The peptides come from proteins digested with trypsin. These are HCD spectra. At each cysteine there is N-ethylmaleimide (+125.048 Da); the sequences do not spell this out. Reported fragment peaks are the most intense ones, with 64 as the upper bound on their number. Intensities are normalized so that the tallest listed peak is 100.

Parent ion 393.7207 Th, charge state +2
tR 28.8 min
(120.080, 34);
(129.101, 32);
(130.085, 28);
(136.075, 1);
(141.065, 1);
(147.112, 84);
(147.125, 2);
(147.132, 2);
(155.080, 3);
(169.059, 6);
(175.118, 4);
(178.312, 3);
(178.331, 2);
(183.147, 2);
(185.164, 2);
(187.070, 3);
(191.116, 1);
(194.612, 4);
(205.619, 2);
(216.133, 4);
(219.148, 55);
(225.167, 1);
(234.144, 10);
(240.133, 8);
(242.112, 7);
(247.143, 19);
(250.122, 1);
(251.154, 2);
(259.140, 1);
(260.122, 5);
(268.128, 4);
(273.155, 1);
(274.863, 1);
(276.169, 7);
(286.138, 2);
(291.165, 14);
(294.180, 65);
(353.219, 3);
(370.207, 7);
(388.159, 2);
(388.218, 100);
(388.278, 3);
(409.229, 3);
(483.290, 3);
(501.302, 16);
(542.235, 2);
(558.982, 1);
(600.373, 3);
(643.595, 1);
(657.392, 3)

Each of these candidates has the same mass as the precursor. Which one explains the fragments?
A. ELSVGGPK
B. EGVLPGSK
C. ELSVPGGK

B, EGVLPGSK. Matched ions (b and y): 2 for A, 11 for B and 2 for C.

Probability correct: 99%
Marked peaks: 129.101 y1-H2O; 130.085 y1-NH3; 147.112 y1; 155.080 int(PG); 169.059 b2-H2O; 187.070 b2; 194.612 y4²⁺; 216.133 y2-H2O; 234.144 y2; 242.112 int(PGS); 251.154 y5²⁺; 268.128 b3-H2O; 273.155 y3-H2O; 286.138 b3; 291.165 y3; 370.207 y4-H2O; 388.218 y4; 483.290 y5-H2O; 501.302 y5; 600.373 y6; 657.392 y7